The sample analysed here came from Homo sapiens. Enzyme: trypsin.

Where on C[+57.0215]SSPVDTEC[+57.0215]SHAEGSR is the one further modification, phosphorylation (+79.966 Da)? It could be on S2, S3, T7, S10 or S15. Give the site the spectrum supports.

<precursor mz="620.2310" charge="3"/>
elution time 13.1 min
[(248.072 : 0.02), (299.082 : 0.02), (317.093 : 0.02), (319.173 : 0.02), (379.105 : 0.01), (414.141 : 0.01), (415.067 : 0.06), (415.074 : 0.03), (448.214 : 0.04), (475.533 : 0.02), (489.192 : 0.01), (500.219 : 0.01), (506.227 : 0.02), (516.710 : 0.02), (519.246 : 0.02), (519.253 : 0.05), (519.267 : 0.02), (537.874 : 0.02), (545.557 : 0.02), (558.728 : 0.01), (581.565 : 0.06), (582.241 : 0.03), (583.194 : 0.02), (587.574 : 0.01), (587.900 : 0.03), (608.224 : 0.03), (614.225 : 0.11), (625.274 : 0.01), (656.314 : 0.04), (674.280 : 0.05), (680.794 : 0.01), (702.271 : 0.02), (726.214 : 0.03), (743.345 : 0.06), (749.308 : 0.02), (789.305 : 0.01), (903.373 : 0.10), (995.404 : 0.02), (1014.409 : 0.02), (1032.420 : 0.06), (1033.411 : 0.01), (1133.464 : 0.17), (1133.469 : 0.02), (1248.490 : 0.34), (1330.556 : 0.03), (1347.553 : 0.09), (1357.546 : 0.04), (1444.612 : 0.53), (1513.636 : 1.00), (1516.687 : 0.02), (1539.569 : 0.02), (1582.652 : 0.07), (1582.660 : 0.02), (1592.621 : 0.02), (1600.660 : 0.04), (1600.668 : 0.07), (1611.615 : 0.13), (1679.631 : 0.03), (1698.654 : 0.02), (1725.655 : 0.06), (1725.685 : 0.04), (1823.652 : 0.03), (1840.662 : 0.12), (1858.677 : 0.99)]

b2 at 248.072 and y14 at 1611.615: consistent with S3, not with S2. The fragment evidence, y10 at 1133.464, y11 at 1248.490 and y13 at 1444.612, agrees with S3 but not with T7. y10 at 1133.464, y11 at 1248.490 and y13 at 1444.612: consistent with S3, not with S10. The answer is S3, corresponding to C[+57.0215]SS[+79.9663]PVDTEC[+57.0215]SHAEGSR.

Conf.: 95%
Other possibilities: C[+57.0215]S[+79.9663]SPVDTEC[+57.0215]SHAEGSR (5%)
Matched peaks, assuming the first:
319.17	y3
448.21	y4
519.25	y5
656.31	y6
743.35	y7
903.37	y8
1032.42	y9
516.71	y9^2+
1133.46	y10
1248.49	y11
1347.55	y12
674.28	y12^2+
1444.61	y13
1611.62	y14
537.87	y14^3+
1698.65	y15
248.07	b2
415.07	b3
726.21	b6
1014.41	y9-H2O
558.73	y10-NH3^2+
1330.56	y12-NH3
1513.64	y14-H3PO4
1600.67	y15-H3PO4
317.09	b3-H3PO4
414.14	b4-H3PO4
587.57	p-H3PO4^3+
614.23	p-H2O^3+
1858.68	p